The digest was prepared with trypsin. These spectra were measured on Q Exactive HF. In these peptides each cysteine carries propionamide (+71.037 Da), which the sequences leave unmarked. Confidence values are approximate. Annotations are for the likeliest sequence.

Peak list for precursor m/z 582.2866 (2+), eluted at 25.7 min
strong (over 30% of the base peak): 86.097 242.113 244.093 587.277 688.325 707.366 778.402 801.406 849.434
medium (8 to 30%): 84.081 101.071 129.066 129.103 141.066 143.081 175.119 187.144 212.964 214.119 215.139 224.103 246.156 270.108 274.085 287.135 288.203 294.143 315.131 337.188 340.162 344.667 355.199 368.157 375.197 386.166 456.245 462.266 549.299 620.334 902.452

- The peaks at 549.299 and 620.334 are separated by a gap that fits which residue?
  The separation is 71.035, consistent with alanine (A) at residue mass 71.037.

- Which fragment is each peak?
  175.119 y_1+ +R; 462.266 y_4+ +SLS; 549.299 y_5+ +S; 620.334 y_6+ +A; 707.366 y_7+ +S; 778.402 y_8+ +A; 849.434 y_9+ +A; 129.066 b_2+ +GA; 244.093 b_3+ +D; 315.131 b_4+ +A; 386.166 b_5+ +A; 368.157 b_5-H2O+; 101.071 a_2+; 287.135 a_4+; 143.081 int AA; 214.119 int AAA; 86.097 Imm-L/I

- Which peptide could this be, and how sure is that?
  {"GADAAASASSLSR": 0.99}

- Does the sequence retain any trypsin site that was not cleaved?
  Missed cleavages: none.

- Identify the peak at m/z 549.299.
  For m/z 549.299, the assignment is y_5+: the last 5 residues (SSLSR), charge 1+.

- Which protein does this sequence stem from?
  D-ribitol-5-phosphate cytidylyltransferase (CRPPA, E1BCH6), residues 23 to 35.

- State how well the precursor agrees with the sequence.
  +0.7 ppm, based on a calculated m/z of 582.2862.